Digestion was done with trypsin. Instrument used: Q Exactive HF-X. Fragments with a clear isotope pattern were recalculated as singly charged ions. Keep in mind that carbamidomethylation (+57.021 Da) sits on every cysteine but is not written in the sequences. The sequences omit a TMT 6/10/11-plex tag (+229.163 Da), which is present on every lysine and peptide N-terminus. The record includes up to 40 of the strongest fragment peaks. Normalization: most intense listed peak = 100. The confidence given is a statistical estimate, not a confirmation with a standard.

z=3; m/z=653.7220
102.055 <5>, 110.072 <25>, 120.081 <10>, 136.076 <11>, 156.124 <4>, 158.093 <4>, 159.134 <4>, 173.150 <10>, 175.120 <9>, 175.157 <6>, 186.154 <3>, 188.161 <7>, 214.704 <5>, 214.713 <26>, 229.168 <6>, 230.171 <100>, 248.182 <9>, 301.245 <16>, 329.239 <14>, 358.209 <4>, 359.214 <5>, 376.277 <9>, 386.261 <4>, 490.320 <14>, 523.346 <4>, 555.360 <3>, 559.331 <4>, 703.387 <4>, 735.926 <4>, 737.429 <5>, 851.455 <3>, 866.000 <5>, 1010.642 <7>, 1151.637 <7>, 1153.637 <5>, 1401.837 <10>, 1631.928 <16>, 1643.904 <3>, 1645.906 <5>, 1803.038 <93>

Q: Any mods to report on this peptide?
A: No.

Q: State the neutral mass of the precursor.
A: 1958.144 Da. Working: subtract the proton mass 1.00728 from the m/z, then multiply by 3.

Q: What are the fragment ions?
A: 102.06 = imm E, 120.08 = imm F, 136.08 = imm Y, 230.17 = tag ion, 301.25 = a1, 329.24 = b1, 376.28 = y1, 490.32 = y3, 555.36 = y6²⁺, 559.33 = b3, 703.39 = b5, 1010.64 = y5

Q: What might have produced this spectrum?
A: VTEGSFVYKGGK (99%)

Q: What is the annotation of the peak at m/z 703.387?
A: That peak, m/z 703.387, is b5: the first 5 residues (VTEGS), charge 1+.

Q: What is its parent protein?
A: Rab GDP dissociation inhibitor beta (GDI2, P50395), residues 104 to 115.

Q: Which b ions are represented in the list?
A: b1, b3 and b5.

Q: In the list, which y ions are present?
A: y1, y3, y5 and y6.